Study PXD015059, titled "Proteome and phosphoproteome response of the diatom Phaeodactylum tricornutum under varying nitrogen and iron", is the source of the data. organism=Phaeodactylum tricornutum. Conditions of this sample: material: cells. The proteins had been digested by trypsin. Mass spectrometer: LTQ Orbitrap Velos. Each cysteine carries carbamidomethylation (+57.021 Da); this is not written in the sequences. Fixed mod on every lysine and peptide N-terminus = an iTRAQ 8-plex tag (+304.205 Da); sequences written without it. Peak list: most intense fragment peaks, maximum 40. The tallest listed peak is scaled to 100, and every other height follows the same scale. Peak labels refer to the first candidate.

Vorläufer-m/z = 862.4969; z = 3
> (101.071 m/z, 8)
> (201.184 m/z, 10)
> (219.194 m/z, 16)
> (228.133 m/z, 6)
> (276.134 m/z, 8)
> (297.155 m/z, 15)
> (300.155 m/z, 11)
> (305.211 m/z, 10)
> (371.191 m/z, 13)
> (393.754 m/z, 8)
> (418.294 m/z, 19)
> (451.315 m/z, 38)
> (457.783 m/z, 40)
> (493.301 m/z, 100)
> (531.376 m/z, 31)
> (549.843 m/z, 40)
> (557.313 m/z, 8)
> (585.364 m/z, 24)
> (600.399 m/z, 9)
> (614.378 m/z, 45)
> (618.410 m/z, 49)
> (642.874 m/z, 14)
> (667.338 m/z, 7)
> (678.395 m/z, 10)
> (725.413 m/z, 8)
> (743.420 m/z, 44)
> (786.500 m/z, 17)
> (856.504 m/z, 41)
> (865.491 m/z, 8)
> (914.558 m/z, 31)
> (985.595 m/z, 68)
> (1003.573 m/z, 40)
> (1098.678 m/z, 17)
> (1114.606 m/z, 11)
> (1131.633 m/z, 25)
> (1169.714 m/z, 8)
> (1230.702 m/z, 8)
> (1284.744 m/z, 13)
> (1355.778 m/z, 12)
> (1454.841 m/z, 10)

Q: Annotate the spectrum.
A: 101.07 imm. Q | 228.13 internal-VQ | 276.13 internal-QF | 297.16 internal-PAQ | 300.16 internal-LAD | 305.21 cleaved tag | 371.19 internal-ALAD | 418.29 b1 | 451.32 y1 | 531.38 b2 | 557.31 y6-H2O(2+) | 600.40 b3-H2O | 614.38 y2 | 618.41 b3 | 725.41 y3-H2O | 743.42 y3 | 786.50 b5 | 856.50 y4 | 914.56 b6 | 985.60 b7 | 1003.57 y5 | 1098.68 b8 | 1114.61 y6-NH3 | 1131.63 y6 | 1169.71 b9 | 1230.70 y7 | 1284.74 b10 | 1355.78 b11 | 1454.84 b12

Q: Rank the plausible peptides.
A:
1. LLSPAQALADAVQFIEYK, probability 99%